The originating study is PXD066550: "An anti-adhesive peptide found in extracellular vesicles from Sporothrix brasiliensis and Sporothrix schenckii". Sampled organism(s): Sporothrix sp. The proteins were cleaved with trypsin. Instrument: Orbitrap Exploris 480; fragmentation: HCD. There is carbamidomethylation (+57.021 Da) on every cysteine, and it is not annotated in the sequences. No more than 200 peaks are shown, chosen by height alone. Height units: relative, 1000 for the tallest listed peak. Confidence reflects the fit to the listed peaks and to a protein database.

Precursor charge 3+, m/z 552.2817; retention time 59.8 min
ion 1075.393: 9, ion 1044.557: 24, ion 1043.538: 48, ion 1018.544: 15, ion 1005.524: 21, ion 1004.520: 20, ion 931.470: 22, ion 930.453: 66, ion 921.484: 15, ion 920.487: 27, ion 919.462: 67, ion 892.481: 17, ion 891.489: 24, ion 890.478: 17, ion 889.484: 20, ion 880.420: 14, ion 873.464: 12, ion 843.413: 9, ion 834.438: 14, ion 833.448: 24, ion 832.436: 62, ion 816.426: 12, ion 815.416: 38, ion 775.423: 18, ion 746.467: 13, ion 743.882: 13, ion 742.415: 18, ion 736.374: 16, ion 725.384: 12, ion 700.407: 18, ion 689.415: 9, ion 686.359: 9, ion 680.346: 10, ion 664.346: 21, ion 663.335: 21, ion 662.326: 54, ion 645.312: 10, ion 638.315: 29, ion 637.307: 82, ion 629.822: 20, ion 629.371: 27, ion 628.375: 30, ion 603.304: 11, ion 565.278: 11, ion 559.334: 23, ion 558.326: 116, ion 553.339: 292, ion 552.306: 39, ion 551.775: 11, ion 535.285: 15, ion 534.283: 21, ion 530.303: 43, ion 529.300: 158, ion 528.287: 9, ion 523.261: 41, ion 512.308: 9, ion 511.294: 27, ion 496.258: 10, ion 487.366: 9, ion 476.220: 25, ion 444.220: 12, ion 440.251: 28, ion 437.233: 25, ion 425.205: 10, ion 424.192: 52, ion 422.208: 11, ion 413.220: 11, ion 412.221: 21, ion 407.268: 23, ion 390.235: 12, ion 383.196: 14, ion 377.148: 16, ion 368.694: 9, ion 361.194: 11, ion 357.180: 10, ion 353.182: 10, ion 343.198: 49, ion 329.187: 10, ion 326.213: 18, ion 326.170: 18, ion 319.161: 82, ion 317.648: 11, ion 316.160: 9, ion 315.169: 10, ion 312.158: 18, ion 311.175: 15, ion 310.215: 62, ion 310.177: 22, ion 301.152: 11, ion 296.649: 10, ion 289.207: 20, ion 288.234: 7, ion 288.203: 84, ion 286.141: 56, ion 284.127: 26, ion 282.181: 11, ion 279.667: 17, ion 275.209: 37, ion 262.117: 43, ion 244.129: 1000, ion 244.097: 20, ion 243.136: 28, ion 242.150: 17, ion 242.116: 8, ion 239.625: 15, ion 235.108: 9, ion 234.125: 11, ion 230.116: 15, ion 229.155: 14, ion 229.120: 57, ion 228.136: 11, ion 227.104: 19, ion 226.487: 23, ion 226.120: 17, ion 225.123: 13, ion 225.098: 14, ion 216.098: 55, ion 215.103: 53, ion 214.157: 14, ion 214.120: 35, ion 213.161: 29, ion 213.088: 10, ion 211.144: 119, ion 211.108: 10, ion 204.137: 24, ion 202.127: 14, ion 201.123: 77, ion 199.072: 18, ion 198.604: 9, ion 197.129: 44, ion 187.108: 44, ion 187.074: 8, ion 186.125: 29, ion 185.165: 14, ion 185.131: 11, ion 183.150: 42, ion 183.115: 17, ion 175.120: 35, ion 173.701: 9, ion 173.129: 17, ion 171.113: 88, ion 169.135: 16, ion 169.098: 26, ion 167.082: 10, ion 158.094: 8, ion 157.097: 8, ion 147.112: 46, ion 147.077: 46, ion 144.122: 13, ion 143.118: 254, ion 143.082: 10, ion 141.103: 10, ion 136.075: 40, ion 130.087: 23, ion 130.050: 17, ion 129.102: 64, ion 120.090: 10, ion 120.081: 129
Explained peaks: 175.12 y1 +R; 288.20 y2 +L; 662.33 y5 +QMD; 775.42 y6 +I; 832.44 y7 +G; 919.46 y8 +S; 1018.54 y9 +V; 680.35 y12++ +QVN; 225.10 b2 +HS; 424.19 b4 +AQ; 523.26 b5 +V; 637.31 b6 +N; 319.16 b6++; 736.37 b7 +V; 368.69 b7++; 880.42 b9 +SG; 158.09 y1-NH3; 645.31 y5-NH3; 815.42 y7-NH3; 289.21 y2 isotope; 638.32 b6 isotope; 663.34 y5 isotope; 816.43 y7-NH3 isotope
Proposed peptide: HSAQVNVSGIQMDLR, probability 0.90
PTMs: none
Monoisotopic mass: 1653.8257 Da
Precursor error: -1.5 ppm
Intensity explained: 14%
Cleavages seen: 11 of 14
Protein match: Bactericidal permeability-increasing protein (SEUCBS140593_001785, A0ABP0B0Z7)
Order taken from the database: H1-S2, Q11-D13